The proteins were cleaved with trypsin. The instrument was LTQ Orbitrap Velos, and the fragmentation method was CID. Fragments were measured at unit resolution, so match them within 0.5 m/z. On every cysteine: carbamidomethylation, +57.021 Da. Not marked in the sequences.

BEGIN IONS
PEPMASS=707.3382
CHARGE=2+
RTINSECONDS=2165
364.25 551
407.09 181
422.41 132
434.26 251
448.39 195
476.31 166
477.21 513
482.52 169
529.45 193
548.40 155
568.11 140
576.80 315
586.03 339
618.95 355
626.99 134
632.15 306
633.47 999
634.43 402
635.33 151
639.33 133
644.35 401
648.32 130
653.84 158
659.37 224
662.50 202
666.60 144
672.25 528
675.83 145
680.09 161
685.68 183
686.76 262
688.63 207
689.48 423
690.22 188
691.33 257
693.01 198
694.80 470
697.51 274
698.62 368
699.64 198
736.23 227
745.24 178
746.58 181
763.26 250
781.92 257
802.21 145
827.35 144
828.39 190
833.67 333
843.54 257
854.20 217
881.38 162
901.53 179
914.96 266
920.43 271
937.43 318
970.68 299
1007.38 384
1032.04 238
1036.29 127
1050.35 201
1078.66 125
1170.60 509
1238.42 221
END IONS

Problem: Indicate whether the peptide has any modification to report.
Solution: No, nothing to report.

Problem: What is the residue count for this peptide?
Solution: A total of 13 residues.

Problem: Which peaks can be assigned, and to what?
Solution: y3 (364.25), b3 (407.09), b4-H2O (476.31), y4 (477.21), y11²⁺ (586.03), y6 (633.47), y6 13C (634.43), precursor-H2O²⁺ (698.62), y7 (746.58), b7-H2O (763.26), y8 (833.67), y9 or b9-NH3 (920.43), b9 (937.43), y10 (1007.38), b10 (1050.35), y11 (1170.60)

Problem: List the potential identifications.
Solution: DQYSSSIGVLGCK (99%)

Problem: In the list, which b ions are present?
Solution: b3, b9 and b10.